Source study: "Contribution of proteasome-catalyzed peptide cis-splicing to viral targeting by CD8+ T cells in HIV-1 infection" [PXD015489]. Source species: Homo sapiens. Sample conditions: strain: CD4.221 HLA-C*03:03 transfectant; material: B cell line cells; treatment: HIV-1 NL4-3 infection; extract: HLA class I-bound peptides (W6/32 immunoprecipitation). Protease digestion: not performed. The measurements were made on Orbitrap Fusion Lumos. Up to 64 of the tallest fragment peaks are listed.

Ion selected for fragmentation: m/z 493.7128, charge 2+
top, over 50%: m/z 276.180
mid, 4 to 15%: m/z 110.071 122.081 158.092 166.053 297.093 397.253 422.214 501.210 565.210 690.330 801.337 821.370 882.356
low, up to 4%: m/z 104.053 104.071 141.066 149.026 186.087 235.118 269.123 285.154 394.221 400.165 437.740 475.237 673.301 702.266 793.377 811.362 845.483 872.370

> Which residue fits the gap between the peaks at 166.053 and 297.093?
Observed 131.040, residue mass 131.040, matched to methionine (M).

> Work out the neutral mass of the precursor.
The m/z less the proton mass (1.00728), all multiplied by 2, is 985.411 Da.

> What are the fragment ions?
166.053 (y1), 297.093 (y2), 565.210 (y5), 702.266 (y6), 801.337 (y7), 872.370 (y8), 186.087 (b2), 285.154 (b3), 422.214 (b4), 690.330 (b7), 821.370 (b8), 501.210 (y5-CH4SO), 673.301 (b7-NH3), 158.092 (a2), 394.221 (a4), 793.377 (a8), 269.123 (int(PGN)), 400.165 (int(PGNM)), 104.053 (imm(M)), 110.071 (imm(H))

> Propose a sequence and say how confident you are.
NAVHPGNMM(+15.99) - 99%

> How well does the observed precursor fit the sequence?
Taking 493.7128 as the calculated m/z, the error equals +0.1 ppm.

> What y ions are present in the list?
y1, y2, y5, y6, y7 and y8.